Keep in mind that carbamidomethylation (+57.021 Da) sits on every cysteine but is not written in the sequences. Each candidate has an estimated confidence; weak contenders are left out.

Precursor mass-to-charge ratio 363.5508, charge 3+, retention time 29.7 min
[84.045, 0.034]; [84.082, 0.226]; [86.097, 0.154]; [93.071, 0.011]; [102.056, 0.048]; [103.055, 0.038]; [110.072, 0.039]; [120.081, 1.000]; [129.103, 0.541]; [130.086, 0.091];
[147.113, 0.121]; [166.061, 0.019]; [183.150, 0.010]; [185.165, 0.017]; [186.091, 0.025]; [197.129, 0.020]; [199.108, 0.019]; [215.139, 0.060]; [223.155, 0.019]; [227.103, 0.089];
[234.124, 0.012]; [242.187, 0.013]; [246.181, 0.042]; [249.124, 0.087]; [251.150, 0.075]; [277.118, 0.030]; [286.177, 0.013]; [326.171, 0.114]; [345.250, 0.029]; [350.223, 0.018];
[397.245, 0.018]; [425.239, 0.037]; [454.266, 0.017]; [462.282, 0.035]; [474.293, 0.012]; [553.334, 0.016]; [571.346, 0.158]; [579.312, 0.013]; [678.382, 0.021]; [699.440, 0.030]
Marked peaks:
m/z 120.081: immonium F
m/z 129.103: y1-H2O
m/z 84.082: immonium K-NH3
m/z 571.346: y5
m/z 86.097: immonium L/I
m/z 147.113: y1
m/z 326.171: internal PEV
m/z 130.086: y1-NH3
m/z 227.103: internal PE
m/z 249.124: a2
m/z 102.056: immonium E
m/z 246.181: y2
m/z 425.239: internal PEVV
m/z 462.282: y8-H2O(2+)
m/z 84.045: immonium E-H2O
m/z 699.440: y6
m/z 277.118: b2
m/z 345.250: y3
m/z 199.108: internal PE-CO
m/z 350.223: y6(2+)
m/z 454.266: internal KPEV
m/z 553.334: y5-H2O
m/z 286.177: y5(2+)
m/z 242.187: internal IK
m/z 474.293: y4
Suggested sequence: FEIKPEVVK
Confidence: 0.99
Lower-ranked matches: none close
Explained intensity: 88%; Bonds covered: 7 of 8; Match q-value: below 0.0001

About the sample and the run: The protease here was trypsin. Tandem mass spectra were obtained by HCD.